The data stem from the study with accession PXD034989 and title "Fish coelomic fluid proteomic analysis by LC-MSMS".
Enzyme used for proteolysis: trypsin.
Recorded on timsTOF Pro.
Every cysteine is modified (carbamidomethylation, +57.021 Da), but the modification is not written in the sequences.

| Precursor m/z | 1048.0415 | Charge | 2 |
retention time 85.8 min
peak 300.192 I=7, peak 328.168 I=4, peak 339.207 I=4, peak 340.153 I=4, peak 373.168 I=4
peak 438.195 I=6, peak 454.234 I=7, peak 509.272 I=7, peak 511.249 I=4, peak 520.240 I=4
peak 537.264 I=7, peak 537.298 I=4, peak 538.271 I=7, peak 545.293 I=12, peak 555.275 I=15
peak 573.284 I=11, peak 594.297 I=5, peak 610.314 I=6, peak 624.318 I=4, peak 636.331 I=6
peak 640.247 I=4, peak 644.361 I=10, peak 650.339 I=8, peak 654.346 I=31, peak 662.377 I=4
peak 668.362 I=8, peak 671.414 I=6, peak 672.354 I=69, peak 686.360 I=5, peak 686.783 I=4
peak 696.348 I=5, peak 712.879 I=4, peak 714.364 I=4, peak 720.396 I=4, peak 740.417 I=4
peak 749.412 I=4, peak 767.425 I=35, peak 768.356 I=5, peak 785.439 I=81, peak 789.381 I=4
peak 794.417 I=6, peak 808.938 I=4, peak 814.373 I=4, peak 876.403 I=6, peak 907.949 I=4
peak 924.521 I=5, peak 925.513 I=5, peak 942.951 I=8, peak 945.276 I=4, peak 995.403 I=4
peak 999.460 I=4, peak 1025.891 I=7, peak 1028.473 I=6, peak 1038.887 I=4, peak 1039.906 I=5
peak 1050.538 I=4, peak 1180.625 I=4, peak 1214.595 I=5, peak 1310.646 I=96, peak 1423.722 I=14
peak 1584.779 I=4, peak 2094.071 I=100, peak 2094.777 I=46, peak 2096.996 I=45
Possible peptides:
#1 GDTVSLVLPSGFQVTSNAFR - strong, 90%
Modifications: none; Elemental formula: C93H147N25O30; Theoretical neutral mass: 2094.0746 Da; Intensity explained: 48%; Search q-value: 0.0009; From protein: Complement C1q-like protein 4 (LOC106566534, A0A1S3LGM9); Protein positions: 205-224; Precursor neutral mass: 2094.068 Da
Marked peaks: 594.297 = y5, 794.417 = y7 +VT, 1310.646 = y12, 1423.722 = y13 +L, 373.168 = b4, 573.284 = b6 +SL, 672.354 = b7 +V, 785.439 = b8 +L, 555.275 = b6-H2O, 654.346 = b7-H2O, 767.425 = b8-H2O, 545.293 = a6, 644.361 = a7, 300.192 = int(VSL)